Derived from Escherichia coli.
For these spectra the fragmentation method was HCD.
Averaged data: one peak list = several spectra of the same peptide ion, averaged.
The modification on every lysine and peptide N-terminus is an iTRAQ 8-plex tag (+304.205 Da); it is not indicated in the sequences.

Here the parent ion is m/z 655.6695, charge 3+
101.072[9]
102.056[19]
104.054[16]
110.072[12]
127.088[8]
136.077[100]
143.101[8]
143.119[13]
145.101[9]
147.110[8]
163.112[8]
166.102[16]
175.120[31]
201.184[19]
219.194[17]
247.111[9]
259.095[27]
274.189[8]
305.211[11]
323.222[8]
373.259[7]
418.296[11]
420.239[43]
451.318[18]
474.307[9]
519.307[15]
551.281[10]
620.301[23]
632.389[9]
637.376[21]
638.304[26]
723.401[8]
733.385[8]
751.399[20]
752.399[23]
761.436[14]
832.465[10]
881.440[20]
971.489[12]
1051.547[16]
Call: DMSLYGLEDYTVVR (confidence 99%)
Monoisotopic mass: 1963.9868 Da
Explained intensity: 60%
Bond coverage: 12 of 13
Order taken from the database: S3-L4
Identified fragments: 175.12 (y1), 274.19 (y2), 373.26 (y3), 474.31 (y4), 637.38 (y5), 752.40 (y6), 881.44 (y7), 1051.55 (y9), 420.24 (b1), 551.28 (b2), 751.40 (b4), 971.49 (b6), 620.30 (b3-H2O), 733.39 (b4-H2O), 723.40 (a4), 102.06 (Imm-E), 104.05 (Imm-M), 136.08 (Imm-Y), 305.21 (cleaved tag)